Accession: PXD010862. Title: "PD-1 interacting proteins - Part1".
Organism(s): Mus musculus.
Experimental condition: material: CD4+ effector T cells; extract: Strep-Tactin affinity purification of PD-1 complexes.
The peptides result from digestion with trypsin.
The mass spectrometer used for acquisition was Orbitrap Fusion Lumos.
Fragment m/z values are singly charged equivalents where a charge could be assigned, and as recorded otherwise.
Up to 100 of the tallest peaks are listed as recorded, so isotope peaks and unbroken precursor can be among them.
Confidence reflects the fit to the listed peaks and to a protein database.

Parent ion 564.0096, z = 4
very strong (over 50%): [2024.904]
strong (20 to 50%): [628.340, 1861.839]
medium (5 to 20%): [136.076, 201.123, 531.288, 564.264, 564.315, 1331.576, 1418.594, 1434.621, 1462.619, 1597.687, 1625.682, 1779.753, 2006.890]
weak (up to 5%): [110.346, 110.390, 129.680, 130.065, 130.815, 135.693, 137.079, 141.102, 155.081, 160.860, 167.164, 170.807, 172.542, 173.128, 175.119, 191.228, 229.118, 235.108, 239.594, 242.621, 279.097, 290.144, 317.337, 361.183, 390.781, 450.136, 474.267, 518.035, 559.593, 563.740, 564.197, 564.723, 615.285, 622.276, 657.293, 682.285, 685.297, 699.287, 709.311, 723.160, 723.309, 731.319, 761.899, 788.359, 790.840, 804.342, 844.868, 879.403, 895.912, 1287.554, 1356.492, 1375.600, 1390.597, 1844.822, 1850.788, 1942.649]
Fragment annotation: no assignments
Peptide call: no reliable match